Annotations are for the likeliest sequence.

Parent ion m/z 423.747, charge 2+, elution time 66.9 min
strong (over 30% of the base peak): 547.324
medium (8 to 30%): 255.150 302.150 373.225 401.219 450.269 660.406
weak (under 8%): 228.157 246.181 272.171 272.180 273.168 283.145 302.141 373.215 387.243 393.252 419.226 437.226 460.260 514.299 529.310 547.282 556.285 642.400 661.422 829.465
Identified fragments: y2 246.181 | y3 393.252 | y4 450.269 | y5 547.324 | y6 660.406 | PGF internal 302.150 | PGFV internal 401.219
ID: WLPGFVK
Confidence: high, 99%
Modifications: none
Molecular formula: C44H63N9O8
Share of listed intensity explained: 71%
Backbone bonds with an ion: 5 of 6
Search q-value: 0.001
Protein match: Capsid and scaffold protein (A0A6M4B771)
Specificity: one end was not made by the enzyme
Order not fixed by the main ion series: V6-K7

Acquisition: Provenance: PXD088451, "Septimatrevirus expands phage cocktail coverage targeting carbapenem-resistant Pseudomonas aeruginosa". enzyme=trypsin. Spectrometer: timsTOF HT.